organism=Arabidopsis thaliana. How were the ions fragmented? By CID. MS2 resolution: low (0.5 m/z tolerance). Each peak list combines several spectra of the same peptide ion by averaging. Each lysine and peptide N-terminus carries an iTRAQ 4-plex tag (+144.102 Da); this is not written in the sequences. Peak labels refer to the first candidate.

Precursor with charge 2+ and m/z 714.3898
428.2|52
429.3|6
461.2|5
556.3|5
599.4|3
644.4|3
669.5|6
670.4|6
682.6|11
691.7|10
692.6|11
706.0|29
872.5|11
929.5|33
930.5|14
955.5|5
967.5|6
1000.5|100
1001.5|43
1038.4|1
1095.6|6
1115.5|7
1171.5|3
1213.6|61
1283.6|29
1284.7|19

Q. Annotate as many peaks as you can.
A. 461.2 is y4, 872.5 is y8, 929.5 is y9, 1000.5 is y10, 1115.5 is y11, 428.2 is b3, 967.5 is b9, 1095.6 is b10, 429.3 is b3 isotope, 930.5 is y9 isotope, 1001.5 is y10 isotope

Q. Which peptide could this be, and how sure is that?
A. APDAGGLQLQGTR
Conf.: 99%

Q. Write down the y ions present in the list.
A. y4, y8, y9, y10 and y11.